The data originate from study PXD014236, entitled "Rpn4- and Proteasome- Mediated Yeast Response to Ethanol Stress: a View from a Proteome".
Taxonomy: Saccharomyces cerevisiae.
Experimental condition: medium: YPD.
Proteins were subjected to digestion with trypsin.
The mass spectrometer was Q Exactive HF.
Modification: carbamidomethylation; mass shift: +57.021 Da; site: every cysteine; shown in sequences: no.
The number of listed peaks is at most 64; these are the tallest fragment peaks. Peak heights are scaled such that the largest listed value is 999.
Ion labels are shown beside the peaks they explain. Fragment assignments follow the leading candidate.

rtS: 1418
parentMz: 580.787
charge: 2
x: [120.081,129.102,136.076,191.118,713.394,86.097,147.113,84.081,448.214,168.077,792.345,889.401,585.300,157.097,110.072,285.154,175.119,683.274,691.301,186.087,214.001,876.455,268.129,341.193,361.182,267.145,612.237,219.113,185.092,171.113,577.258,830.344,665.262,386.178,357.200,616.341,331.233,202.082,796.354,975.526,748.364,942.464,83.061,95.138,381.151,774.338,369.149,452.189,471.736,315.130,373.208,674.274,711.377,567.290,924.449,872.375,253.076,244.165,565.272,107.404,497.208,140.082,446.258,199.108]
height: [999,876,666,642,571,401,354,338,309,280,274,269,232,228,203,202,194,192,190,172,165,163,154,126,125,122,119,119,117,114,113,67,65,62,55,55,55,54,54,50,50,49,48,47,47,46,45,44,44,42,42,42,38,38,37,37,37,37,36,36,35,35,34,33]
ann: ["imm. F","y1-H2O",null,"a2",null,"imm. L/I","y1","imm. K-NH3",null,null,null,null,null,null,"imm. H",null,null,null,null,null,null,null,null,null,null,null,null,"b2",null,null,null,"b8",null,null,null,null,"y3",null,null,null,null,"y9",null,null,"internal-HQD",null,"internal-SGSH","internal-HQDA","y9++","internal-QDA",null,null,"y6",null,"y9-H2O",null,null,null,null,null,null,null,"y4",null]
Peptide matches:
  AFSGSHQDAIK 0.50
Observed mass: 1159.559 Da